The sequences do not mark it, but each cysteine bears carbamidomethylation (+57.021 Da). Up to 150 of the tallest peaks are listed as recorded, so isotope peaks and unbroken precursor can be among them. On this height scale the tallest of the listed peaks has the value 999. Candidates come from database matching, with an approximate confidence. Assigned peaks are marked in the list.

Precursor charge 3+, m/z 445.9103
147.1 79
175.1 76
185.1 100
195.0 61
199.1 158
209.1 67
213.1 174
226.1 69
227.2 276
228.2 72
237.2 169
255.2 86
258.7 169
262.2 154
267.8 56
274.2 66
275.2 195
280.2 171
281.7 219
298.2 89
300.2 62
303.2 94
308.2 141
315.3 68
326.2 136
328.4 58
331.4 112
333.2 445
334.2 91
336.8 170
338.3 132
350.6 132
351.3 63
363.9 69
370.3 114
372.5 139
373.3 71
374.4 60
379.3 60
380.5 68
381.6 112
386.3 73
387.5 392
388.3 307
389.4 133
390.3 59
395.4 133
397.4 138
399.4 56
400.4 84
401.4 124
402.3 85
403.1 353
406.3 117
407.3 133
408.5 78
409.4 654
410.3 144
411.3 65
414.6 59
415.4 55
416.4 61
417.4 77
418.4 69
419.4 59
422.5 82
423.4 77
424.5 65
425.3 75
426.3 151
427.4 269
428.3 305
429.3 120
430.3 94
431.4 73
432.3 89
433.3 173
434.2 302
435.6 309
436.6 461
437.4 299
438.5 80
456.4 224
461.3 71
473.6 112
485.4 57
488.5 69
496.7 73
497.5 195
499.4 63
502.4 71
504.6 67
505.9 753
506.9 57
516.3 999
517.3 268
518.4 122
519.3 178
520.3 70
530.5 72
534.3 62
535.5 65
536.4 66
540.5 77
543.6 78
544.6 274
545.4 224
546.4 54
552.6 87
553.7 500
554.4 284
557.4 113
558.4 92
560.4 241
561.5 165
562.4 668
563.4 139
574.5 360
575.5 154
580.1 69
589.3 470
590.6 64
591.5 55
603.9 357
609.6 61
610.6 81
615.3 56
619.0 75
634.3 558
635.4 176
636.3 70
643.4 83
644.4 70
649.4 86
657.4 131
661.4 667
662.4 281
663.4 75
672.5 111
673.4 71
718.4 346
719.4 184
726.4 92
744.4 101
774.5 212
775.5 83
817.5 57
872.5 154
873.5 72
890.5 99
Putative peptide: unidentified
Neutral mass: 1334.709 Da

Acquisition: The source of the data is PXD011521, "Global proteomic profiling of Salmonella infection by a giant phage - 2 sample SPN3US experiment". The protease here was trypsin. The instrument was LTQ Orbitrap Velos. Fragment masses are of low resolution, good to about 0.5 m/z.